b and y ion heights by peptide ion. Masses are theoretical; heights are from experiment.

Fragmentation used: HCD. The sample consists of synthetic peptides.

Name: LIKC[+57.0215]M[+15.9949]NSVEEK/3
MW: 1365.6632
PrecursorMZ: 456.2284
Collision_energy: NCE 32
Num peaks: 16
147.113 290 y1
227.175 120 b2
276.155 420 y2
405.198 190 y3
432.209 30 b7^2
504.266 200 y4
506.707 60 y8^2
515.301 30 b4
570.755 999 y9^2
591.298 190 y5
627.297 400 y10^2
662.336 20 b5
705.341 110 y6
776.379 20 b6
852.377 70 y7
1012.407 260 y8

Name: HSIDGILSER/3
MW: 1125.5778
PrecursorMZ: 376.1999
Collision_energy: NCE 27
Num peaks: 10
175.119 260 y1
225.098 160 b2
252.642 100 y4^2
304.162 80 y2
338.182 60 b3
391.194 999 y3
453.209 50 b4
504.278 959 y4
510.231 789 b5
623.315 260 b6

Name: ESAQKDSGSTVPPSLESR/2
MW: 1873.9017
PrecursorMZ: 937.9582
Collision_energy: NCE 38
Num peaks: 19
175.119 50 y1
217.082 30 b2
262.151 120 y2
288.119 30 b3
391.194 30 y3
416.178 40 b4
504.278 30 y4
591.310 10 y5
659.299 40 b6
688.362 130 y6
730.373 10 y14^2
785.415 999 y7
884.484 80 y8
985.531 80 y9
1072.563 60 y10
1129.585 120 y11
1216.617 220 y12
1331.644 220 y13
1459.739 50 y14

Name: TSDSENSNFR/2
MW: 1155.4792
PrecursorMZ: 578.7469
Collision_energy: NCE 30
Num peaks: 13
175.119 130 y1
189.087 420 b2
304.114 150 b3
322.187 120 y2
391.146 50 b4
436.230 130 y3
523.262 300 y4
528.223 40 y9^2
637.305 559 y5
766.348 340 y6
853.380 599 y7
968.407 999 y8
1055.439 170 y9

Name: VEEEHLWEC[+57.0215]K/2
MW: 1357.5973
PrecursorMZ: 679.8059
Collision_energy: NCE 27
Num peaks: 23
147.113 250 y1
229.118 709 b2
307.143 999 y2
358.161 240 b3
436.186 340 y3
436.708 170 y6^2
487.203 100 b4
501.229 130 y7^2
526.738 30 b8^2
565.750 689 y8^2
606.753 30 b9^2
622.265 789 y4
624.262 440 b5
630.272 799 y9^2
735.349 519 y5
737.346 609 b6
872.408 519 y6
923.426 310 b7
1001.451 320 y7
1052.468 529 b8
1130.494 569 y8
1212.499 150 b9
1259.536 120 y9

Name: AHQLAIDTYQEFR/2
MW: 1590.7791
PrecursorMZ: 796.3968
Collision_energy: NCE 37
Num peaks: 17
175.119 130 y1
209.103 999 b2
322.187 170 y2
337.162 549 b3
450.246 100 b4
451.230 30 y3
521.283 70 b5
579.289 40 y4
634.367 20 b6
742.352 40 y5
760.878 20 y12^2
843.400 420 y6
958.427 220 y7
1071.510 200 y8
1142.548 340 y9
1255.632 310 y10
1383.690 190 y11